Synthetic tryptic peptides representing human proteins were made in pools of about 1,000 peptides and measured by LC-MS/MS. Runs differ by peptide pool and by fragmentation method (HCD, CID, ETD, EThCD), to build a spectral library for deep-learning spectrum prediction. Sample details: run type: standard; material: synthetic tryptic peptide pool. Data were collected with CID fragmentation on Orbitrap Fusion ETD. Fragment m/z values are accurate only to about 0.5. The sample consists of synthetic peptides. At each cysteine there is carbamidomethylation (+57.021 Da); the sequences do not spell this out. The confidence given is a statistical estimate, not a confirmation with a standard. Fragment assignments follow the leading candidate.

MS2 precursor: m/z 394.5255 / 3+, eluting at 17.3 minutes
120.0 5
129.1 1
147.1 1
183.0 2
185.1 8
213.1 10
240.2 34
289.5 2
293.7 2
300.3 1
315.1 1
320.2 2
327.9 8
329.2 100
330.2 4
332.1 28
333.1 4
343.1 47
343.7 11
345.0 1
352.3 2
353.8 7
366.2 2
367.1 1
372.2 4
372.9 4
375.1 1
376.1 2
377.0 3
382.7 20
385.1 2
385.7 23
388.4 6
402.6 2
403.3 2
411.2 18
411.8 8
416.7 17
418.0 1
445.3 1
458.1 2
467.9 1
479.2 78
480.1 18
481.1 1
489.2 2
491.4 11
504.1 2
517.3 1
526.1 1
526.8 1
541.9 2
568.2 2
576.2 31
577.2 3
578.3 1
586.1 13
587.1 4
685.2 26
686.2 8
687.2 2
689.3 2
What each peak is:
* 332.1 = y3 +GQK
* 479.2 = y4 +F
* 240.2 = y4++
* 353.8 = y6++ +KV
* 411.2 = y7++ +D
* 491.4 = y8++ +C
* 458.1 = b4-H2O
* 586.1 = b5-H2O
* 685.2 = b6-H2O
* 416.7 = b7-H2O++
* 343.1 = b3-H2O or b6-H2O++
* 120.0 = imm. F
* 480.1 = y4 13C
* 587.1 = b5-H2O 13C
* 686.2 = b6-H2O 13C
Peptide: EACDKVFGQK
Reliability: almost certain
Close rivals: n/a
Modified residues: only the fixed ones; Calculated mass: 1180.5547 Da; Precursor error: +0.0 ppm; Explained intensity: 52%; Bond coverage: 5 of 9; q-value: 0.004; Neutral mass: 1180.555 Da; Peptide ends: one end was not made by the enzyme